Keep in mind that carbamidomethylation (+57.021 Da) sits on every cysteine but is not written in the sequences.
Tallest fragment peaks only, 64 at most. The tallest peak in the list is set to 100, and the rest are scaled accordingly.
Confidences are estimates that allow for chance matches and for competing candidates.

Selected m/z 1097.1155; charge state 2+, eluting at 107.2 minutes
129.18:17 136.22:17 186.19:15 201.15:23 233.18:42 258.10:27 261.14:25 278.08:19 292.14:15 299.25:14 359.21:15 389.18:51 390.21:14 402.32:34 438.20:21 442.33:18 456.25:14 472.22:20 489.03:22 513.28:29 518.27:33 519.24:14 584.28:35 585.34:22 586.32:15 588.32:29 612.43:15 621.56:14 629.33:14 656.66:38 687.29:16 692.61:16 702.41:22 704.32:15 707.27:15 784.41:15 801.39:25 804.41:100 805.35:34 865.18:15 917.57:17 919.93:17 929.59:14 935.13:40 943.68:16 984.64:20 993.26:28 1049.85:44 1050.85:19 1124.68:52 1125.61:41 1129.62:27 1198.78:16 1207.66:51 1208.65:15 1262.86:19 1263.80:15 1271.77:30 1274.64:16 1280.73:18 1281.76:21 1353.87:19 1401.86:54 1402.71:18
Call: LSSALLAADAGVPVLLAAAADAGR [probable]
Elemental formula: C96H165N27O31 | Theoretical neutral mass: 2192.2165 Da | Matched intensity: 13% | Cleavages seen: 6 of 23 | Species: Mycolicibacterium smegmatis | Neutral mass: 2192.216 Da | Order not shown by the fragments: L1-S2, S3-A4, L5-A10, P13-L16, A17-R24
What each peak is:
129.18 17 ?
136.22 17 ?
186.19 15 ?
201.15 23 b2
233.18 42 ?
258.10 27 ?
261.14 25 ?
278.08 19 ?
292.14 15 ?
299.25 14 ?
359.21 15 b4
389.18 51 ?
390.21 14 ?
402.32 34 ?
438.20 21 ?
442.33 18 ?
456.25 14 ?
472.22 20 b5 or y5-NH3
489.03 22 ?
513.28 29 ?
518.27 33 ?
519.24 14 ?
584.28 35 ?
585.34 22 ?
586.32 15 ?
588.32 29 ?
612.43 15 y13++
621.56 14 ?
629.33 14 ?
656.66 38 ?
687.29 16 ?
692.61 16 ?
702.41 22 y8
704.32 15 ?
707.27 15 ?
784.41 15 ?
801.39 25 ?
804.41 100 ?
805.35 34 ?
865.18 15 ?
917.57 17 ?
919.93 17 ?
929.59 14 ?
935.13 40 ?
943.68 16 ?
984.64 20 ?
993.26 28 ?
1049.85 44 ?
1050.85 19 ?
1124.68 52 y12
1125.61 41 y12 13C
1129.62 27 ?
1198.78 16 ?
1207.66 51 ?
1208.65 15 ?
1262.86 19 ?
1263.80 15 ?
1271.77 30 ?
1274.64 16 ?
1280.73 18 y14
1281.76 21 ?
1353.87 19 ?
1401.86 54 ?
1402.71 18 ?

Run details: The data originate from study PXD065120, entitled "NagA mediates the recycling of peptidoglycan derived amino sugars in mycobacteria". Sample organism: Mycolicibacterium smegmatis. Digestion of the proteins employed trypsin. Source instrument: Orbitrap Fusion. Expect fragment mass errors of up to 0.5 m/z.